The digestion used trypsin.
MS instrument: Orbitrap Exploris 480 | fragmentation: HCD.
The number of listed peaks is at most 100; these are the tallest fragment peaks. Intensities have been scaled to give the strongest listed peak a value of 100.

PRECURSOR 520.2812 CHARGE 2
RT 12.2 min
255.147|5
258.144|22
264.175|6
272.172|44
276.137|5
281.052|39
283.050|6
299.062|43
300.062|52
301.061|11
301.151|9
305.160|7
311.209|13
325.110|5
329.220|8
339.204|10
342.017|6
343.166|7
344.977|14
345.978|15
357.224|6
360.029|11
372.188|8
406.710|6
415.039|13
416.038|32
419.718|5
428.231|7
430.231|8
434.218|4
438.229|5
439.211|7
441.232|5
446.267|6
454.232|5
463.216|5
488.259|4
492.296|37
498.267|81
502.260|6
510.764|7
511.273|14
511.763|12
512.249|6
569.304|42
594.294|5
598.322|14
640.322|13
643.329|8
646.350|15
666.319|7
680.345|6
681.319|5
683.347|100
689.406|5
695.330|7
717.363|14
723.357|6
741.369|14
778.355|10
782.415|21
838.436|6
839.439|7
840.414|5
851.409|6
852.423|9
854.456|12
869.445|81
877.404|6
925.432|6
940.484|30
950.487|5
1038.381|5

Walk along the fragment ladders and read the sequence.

With m/z 520.2812 and charge 2+, the precursor has a neutral mass of 1038.548 Da.

y-ion series, C-terminus onward, starting at 19.018 (water plus a proton):
y2 272.172: +253.154 = a gap that fits P + R (order open)
y4 498.267: +226.095 = a gap that fits E + P (order open)
y5 569.304: +71.037 = A
y6 683.347: +114.043 = N
y7 782.415: +99.068 = V
y8 869.445: +87.030 = S
y9 940.484: +71.039 = A
Subtract the last y ion from the whole peptide (MH+): 99.07 = V

These steps get as far as VASVNA<gap 226.095><gap 253.154>, leaving the gaps open.

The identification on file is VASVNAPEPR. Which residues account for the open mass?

226.095 = PE (calculated 226.095)
253.154 = PR (calculated 253.154)
The whole peptide comes to 1038.546 Da, against 1038.548 measured.

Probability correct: 99%
Peak labels:
- 255.147: y2-NH3
- 258.144: b3
- 272.172: y2
- 301.151: int(SVN)
- 339.204: b4-H2O
- 372.188: int(ASVN)
- 454.232: b5-NH3
- 498.267: y4
- 511.273: parent-H2O++
- 511.763: parent-NH3++
- 569.304: y5
- 666.319: y6-NH3
- 683.347: y6
- 782.415: y7
- 852.423: y8-NH3
- 869.445: y8
- 940.484: y9